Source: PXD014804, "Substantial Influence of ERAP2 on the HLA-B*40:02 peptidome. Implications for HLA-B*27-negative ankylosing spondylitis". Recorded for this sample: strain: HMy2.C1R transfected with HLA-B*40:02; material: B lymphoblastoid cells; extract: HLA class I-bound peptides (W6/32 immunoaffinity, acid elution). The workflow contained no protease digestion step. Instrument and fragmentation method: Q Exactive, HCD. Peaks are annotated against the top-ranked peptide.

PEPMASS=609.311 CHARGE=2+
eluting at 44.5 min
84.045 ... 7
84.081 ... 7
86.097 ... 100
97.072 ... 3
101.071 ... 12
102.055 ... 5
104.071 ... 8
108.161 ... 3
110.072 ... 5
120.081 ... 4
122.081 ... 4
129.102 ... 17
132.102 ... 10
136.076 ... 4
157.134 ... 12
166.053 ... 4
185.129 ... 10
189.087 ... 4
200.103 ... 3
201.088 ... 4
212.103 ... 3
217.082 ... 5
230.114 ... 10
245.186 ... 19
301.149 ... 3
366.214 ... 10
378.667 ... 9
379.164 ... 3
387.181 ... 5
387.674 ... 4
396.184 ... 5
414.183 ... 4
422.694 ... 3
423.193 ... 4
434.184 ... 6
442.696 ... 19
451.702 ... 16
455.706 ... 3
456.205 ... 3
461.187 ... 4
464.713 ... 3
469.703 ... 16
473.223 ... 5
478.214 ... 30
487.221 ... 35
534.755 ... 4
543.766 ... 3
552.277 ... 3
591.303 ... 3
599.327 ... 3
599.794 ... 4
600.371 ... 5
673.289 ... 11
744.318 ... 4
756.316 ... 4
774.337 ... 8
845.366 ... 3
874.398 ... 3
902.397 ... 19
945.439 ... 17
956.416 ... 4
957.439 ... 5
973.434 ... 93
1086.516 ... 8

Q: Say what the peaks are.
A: 132.102: y1; 245.186: y2; 673.289: b6; 774.337: b7; 387.674: b7(2+); 902.397: b8; 451.702: b8(2+); 973.434: b9; 487.221: b9(2+); 1086.516: b10; 543.766: b10(2+); 378.667: b7-H2O(2+); 379.164: b7-NH3(2+); 442.696: b8-H2O(2+); 956.416: b9-NH3; 478.214: b9-H2O(2+); 534.755: b10-H2O(2+); 874.398: a8; 945.439: a9; 157.134: AI-CO internal; 185.129: AI internal; 200.103: QA internal; 212.103: QT-H2O internal; 230.114: QT internal; 301.149: TQA internal; 84.045: E-H2O immonium; 86.097: L/I immonium; 101.071: Q immonium; 102.055: E immonium

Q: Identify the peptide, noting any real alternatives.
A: GERDSQTQAIL
Confidence in the match: 99%